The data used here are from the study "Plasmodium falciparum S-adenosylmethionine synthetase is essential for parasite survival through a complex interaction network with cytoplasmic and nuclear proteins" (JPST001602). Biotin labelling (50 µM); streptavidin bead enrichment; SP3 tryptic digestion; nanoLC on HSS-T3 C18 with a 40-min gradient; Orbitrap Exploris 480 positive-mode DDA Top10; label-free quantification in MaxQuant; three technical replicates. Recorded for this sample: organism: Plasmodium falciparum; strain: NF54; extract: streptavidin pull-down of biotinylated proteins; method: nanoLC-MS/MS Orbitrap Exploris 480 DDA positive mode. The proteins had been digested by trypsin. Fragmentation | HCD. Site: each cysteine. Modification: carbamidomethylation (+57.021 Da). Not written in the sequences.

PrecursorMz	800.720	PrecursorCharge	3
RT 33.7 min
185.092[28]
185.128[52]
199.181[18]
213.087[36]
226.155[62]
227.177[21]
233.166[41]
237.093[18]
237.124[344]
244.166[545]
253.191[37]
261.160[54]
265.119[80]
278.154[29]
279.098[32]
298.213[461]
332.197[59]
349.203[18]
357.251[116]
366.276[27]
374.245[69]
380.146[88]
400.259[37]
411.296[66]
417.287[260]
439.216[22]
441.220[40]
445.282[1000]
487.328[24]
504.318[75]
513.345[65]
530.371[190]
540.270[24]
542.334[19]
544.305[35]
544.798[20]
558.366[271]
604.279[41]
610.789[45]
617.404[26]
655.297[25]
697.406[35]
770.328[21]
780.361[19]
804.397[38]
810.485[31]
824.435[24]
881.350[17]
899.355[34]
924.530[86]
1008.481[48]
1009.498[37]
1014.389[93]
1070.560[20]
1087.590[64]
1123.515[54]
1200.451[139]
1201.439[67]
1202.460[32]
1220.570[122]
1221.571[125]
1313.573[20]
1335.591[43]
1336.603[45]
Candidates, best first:
1. KLNLNNINYIWDEDDTYEK (confidence 90%)
Modified residues: none
Chemical formula: C107H158N26O37
Calculated mass: 2399.1281 Da
Explained intensity: 13%
Neutral mass: 2399.138 Da
Stretches of unproven order: K1-N6, Y17-K19
Peak annotations: b4-H2O²⁺ at 226.155, b6²⁺ at 349.203, y3 at 439.216, y4 at 540.270, b9²⁺ at 544.305, y5 at 655.297, b6 at 697.406, y6 at 770.328, b7 at 810.485, y7-H2O at 881.350, y7 at 899.355, b8 at 924.530, y8 at 1014.389, b9-NH3 at 1070.560, b9 at 1087.590, y9 at 1200.451, y10 at 1313.573
Likely interfering peptide: TYDPNGFSLYYMK/2 at m/z 799.87, with b2 at 265.119, y2 at 278.154, b3 at 380.146, y3 at 441.220, y4 at 604.279, y6 at 804.397